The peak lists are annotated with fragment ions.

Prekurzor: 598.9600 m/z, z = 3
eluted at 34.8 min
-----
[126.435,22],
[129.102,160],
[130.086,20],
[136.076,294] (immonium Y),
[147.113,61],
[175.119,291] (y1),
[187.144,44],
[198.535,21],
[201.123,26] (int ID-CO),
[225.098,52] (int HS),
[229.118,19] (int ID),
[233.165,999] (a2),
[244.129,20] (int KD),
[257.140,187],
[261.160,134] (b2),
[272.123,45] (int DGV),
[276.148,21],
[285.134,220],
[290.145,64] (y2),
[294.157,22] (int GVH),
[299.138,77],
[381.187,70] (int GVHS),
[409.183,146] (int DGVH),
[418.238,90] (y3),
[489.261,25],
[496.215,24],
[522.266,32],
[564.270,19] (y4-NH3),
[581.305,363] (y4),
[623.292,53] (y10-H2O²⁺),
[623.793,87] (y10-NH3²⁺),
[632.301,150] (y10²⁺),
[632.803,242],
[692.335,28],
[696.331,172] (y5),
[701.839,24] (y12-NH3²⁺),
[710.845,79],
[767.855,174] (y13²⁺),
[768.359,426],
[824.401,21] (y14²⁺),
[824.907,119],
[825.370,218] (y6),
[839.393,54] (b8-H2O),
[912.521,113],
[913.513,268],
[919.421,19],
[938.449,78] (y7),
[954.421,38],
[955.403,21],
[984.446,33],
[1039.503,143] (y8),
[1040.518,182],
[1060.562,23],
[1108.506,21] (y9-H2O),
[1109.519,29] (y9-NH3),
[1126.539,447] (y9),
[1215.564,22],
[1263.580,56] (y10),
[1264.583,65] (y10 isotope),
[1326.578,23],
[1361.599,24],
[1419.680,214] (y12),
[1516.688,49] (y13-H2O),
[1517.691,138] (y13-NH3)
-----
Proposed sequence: FIDGVHSTLEDYKDR (99%)
Calculated mass: 1793.8584 Da; Matched intensity: 65%; Bond coverage: 13 of 14; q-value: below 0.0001; Order not shown by the fragments: G4-V5

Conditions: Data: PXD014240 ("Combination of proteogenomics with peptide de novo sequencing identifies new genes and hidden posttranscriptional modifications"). The sample analysed here came from Sordaria macrospora. Conditions of this sample: strain: R19027 (wild type); genotype: wild type; genome: PRJNA391581; material: mycelium; time: 7 days; medium: BMM liquid medium; method: trypsin digestion, pH 8. The protein sample was treated with trypsin for digestion.